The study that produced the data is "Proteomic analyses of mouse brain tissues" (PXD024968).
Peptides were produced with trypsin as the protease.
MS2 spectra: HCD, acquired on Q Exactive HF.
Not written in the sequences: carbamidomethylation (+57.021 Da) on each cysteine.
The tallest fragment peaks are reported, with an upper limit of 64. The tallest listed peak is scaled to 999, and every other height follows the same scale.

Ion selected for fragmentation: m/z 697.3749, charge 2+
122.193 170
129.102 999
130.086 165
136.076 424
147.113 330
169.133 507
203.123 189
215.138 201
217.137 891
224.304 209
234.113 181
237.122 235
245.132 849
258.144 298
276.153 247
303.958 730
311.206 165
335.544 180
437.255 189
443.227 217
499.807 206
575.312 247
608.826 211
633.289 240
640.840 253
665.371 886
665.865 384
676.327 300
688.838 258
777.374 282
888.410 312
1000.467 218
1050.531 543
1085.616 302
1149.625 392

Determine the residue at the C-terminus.
That is lysine (K).

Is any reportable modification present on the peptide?
Yes. Present: oxidation on M5.

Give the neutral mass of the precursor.
Using (m/z − 1.00728) × 2, the mass is 1392.735 Da.

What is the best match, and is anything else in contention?
LMVEM[Oxidation]EKKLEK (very strong)

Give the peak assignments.
129.102	y1-H2O
130.086	y1-NH3
147.113	y1
217.137	a2
245.132	b2
258.144	y2-H2O
276.153	y2
575.312	y9^2
640.840	y10^2
665.371	p-CH4SO^2
1050.531	y8
1085.616	y9-CH4SO
1149.625	y9

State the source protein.
Creatine kinase M-type (Ckm, P07310), residues 359 to 369.

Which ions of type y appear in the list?
y1, y2, y8, y9 and y10.

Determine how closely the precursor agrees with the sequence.
Using the theoretical m/z of 697.3751, one obtains an error of -0.3 ppm.

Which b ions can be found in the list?
b2.